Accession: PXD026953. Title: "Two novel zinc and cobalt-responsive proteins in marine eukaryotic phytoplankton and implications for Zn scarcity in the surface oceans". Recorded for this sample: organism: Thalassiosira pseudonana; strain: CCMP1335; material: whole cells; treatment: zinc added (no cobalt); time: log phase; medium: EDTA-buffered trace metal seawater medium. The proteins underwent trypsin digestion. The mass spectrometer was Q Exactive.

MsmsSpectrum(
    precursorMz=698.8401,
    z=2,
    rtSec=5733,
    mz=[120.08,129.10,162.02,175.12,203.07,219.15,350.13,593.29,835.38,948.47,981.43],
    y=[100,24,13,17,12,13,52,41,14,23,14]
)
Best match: SDFVLNQPGYEK (90%)
Modifications: none | Explained intensity: 82% | Neutral mass: 1395.666 Da | Order taken from the database: S1-D2, N6-Q7, P8-K12
Fragment assignments: 120.08 is imm(F), 129.10 is y1-H2O, 203.07 is b2, 350.13 is b3, 593.29 is y5, 835.38 is y7, 948.47 is y8